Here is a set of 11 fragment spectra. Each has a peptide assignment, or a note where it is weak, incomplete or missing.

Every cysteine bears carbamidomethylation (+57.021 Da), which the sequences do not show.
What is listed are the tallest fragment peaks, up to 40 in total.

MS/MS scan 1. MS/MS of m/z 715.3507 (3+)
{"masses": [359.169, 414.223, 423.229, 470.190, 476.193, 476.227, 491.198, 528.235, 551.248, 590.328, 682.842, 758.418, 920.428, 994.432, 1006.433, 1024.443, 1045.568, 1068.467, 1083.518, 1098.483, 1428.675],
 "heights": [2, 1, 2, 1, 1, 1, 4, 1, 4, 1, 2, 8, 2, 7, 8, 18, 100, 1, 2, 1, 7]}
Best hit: not identified
Measured neutral mass: 2143.030 Da

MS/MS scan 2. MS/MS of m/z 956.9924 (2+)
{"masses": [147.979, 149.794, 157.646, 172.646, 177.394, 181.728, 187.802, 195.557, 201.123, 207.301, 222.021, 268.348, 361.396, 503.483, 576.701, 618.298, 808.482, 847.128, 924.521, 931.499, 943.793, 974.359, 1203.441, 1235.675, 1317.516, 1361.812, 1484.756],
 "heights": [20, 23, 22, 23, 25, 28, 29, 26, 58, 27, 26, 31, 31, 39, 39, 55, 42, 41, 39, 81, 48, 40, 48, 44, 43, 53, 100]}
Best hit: VTIDPENNVISIWNNGK - 90%
Matched intensity: 27%
Bonds covered: 4 of 16
Protein's organism: Mus musculus
Measured neutral mass: 1911.970 Da
Fragment matches: b2 201.123; y5 618.298; y8 931.499; y13 1484.756

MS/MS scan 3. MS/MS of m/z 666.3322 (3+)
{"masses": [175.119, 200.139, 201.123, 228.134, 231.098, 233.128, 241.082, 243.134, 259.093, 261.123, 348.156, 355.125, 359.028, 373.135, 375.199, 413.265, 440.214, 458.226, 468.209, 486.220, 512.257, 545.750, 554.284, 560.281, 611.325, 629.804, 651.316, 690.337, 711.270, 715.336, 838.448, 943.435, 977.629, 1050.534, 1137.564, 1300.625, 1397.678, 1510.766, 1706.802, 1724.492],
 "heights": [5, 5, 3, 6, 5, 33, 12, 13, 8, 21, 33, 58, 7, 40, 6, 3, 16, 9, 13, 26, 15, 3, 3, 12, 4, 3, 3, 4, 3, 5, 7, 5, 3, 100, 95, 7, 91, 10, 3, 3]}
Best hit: EENLIPYSPDVQVHAER at M+1 - 90%
Matched intensity: 92%
Bonds covered: 12 of 16
Measured neutral mass: 1995.975 Da (M+1 peak)
Fragment matches: y1 175.119; int NL-CO 200.139; int NL 228.134; a2 231.098; int PY-CO 233.128; b2-H2O 241.082; b2 259.093; int PY 261.123; int PYS 348.156; b3-H2O 355.125; b3 373.135; y3 375.199; int PDVQ 440.214; a4 458.226; b4-H2O 468.209; b4 486.220; y4 512.257; y10-H2O++ 560.281; y5 611.325; y12-H2O++ 690.337; y7 838.448; y9 1050.534; y10 1137.564; y11 1300.625; y12 1397.678; y13 1510.766

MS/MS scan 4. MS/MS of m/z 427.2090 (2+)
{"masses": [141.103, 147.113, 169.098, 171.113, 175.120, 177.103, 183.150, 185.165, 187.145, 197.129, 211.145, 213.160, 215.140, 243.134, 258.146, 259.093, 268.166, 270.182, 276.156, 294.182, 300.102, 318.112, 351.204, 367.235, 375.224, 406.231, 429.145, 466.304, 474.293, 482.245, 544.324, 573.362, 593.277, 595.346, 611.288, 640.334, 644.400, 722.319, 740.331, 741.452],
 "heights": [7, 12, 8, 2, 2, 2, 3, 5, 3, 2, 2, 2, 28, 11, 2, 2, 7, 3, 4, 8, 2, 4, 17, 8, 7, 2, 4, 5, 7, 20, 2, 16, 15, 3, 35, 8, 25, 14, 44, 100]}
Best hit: LEEMGFK - 55% / IEEMGFK - 40%
Measured neutral mass: 852.403 Da
Fragment matches for the leading candidate: y1 147.113; a2 215.140; b2 243.134; int EE 259.093; y2 294.182; int EMG-H2O 300.102; int EMG 318.112; y3 351.204; y4 482.245; y5-H2O 593.277; y5 611.288; y6-H2O 722.319; y6 740.331

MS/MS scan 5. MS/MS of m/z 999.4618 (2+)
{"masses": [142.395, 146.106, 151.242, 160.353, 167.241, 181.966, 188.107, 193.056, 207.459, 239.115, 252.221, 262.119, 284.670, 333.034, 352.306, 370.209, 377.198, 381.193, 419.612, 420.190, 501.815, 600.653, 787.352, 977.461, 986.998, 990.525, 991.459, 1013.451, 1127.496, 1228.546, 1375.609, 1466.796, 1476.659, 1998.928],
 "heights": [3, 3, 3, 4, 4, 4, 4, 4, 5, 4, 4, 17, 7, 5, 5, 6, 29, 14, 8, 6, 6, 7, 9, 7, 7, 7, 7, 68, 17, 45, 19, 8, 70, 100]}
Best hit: GFGFITFTNPEHASDAMR - 90%
Matched intensity: 53%
Bonds covered: 8 of 17
Protein's organism: Mus musculus
Measured neutral mass: 1996.909 Da
Fragment matches: b3 262.119; y3 377.198; y7 787.352; y9 1013.451; y10 1127.496; y11 1228.546; y12 1375.609; y13 1476.659

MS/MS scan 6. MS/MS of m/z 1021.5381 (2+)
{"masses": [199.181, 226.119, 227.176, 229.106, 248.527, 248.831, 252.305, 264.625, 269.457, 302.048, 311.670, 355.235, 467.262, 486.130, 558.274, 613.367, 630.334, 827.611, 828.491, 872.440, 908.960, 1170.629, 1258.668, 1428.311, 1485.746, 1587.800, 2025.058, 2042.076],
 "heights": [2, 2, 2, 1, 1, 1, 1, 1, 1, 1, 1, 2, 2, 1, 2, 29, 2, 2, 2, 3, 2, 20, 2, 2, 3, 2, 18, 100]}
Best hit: LLQTTNNSPMNSKPQQIK - 90%
Matched intensity: 80%
Bonds covered: 6 of 17
Protein's organism: Mus musculus
Measured neutral mass: 2041.062 Da
Fragment matches: a2 199.181; b2 227.176; b3 355.235; int PQQI 467.262; int PMNSK 558.274; y5 613.367; y7 828.491; b8 872.440; y10 1170.629; y13 1485.746; precursor 2042.076

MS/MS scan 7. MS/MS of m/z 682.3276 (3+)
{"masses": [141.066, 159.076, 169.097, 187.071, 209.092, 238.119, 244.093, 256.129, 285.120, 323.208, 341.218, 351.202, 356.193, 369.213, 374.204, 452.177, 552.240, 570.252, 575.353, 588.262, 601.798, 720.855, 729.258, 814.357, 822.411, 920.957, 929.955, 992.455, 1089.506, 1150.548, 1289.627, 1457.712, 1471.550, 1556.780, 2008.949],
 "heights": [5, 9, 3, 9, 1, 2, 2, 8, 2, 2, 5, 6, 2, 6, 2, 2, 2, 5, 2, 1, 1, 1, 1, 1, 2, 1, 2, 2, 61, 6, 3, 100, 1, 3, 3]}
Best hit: GEGGTSVPASLPGGSKEEEEK - 90%
Matched intensity: 84%
Bonds covered: 9 of 20
Measured neutral mass: 2043.961 Da
Fragment matches: a2 159.076; int PA 169.097; b2 187.071; int PAS-H2O 238.119; b3 244.093; int PAS 256.129; int PASL 369.213; b7-H2O 570.252; b7 588.262; y11++ 601.798; y16++ 822.411; y19-H2O++ 920.957; y19++ 929.955; y9 992.455; y10 1089.506; y12 1289.627; y14 1457.712; y15 1556.780

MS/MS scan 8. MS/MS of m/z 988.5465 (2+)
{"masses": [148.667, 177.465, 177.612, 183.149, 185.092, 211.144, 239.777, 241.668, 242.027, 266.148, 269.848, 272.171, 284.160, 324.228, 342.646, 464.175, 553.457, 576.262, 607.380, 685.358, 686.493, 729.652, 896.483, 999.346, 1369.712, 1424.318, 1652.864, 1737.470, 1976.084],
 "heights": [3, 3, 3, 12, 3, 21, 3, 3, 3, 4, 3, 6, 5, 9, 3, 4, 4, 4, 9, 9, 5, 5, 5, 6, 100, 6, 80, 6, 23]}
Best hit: IPIPSVPTFQPTTPVPER - 60% / something unlisted - 40%
Measured neutral mass: 1975.078 Da
Fragment matches: a2 183.149; int PS 185.092; b2 211.144; int PSV-H2O 266.148; int PSV 284.160; b3 324.228; b6 607.380; y12++ 685.358; y8 896.483; y12 1369.712; y15 1652.864; precursor 1976.084

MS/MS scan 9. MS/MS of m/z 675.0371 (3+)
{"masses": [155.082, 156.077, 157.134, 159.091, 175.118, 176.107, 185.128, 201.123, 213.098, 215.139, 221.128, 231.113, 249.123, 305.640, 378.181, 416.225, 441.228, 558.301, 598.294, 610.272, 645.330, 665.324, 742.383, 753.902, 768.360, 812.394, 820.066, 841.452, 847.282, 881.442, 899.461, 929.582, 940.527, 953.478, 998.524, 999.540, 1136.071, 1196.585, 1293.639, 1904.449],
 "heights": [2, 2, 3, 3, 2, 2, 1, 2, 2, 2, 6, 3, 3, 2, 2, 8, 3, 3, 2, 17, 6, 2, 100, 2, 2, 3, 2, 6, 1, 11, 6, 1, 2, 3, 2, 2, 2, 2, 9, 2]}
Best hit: ALPGWSVASTLVVPSAAPGSR - 90%
Matched intensity: 60%
Bonds covered: 8 of 20
Protein's organism: Mus musculus
Measured neutral mass: 2022.089 Da
Fragment matches: int PG 155.082; a2 157.134; immonium W 159.091; y1 175.118; b2 185.128; int TL 215.139; y4 416.225; y6 558.301; int PGWSVA 598.294; y7 645.330; y8 742.383; y9 841.452; y10 940.527

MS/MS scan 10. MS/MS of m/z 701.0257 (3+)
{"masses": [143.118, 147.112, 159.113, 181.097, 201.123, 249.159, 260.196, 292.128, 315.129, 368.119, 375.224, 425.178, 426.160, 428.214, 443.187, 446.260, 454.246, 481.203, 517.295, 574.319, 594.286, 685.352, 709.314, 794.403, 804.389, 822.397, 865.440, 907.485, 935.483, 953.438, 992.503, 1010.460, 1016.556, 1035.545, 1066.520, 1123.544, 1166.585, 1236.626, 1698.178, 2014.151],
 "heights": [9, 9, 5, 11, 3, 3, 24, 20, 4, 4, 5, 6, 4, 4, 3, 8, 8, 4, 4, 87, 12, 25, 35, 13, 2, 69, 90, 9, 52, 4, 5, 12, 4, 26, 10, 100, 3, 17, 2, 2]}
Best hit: IDLDHDLIMGIYQGAADLK - 99%
Matched intensity: 89%
Bonds covered: 13 of 18
Protein's organism: Mus musculus
Measured neutral mass: 2100.055 Da
Fragment matches: y1 147.112; a2 201.123; y2 260.196; int YQ 292.128; int GAAD 315.129; int DHD 368.119; y3 375.224; y4 446.260; int DLDH 481.203; y5 517.295; y6 574.319; b5 594.286; y7-NH3 685.352; b6 709.314; a7 794.403; b7-H2O 804.389; b7 822.397; y8 865.440; a8 907.485; b8 935.483; y10 1035.545; b9 1066.520; b10 1123.544; y11 1166.585; b11 1236.626

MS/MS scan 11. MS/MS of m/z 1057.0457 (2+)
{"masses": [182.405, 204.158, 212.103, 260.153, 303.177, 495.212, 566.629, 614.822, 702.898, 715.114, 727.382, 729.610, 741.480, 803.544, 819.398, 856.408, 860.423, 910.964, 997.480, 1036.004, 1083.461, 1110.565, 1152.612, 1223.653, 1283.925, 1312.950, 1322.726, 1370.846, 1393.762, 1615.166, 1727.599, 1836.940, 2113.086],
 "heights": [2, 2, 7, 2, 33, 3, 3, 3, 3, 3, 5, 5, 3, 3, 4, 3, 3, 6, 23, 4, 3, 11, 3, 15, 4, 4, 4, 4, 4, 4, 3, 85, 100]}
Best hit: LYPNMTAVLLHNSQLDQR - 90%
Matched intensity: 79%
Bonds covered: 8 of 17
Protein's organism: Mus musculus
Measured neutral mass: 2112.077 Da
Fragment matches: int PN 212.103; y2 303.177; y7 860.423; y8 997.480; y9 1110.565; y10 1223.653; y11 1322.726; y12 1393.762; y16 1836.940; precursor 2113.086

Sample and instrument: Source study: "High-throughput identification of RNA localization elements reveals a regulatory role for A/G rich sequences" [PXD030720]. Organism(s): Mus musculus. Cleaved with trypsin. The data come from Q Exactive HF. Multiply charged fragments may be listed at their singly charged m/z, since the data were charge-deconvoluted.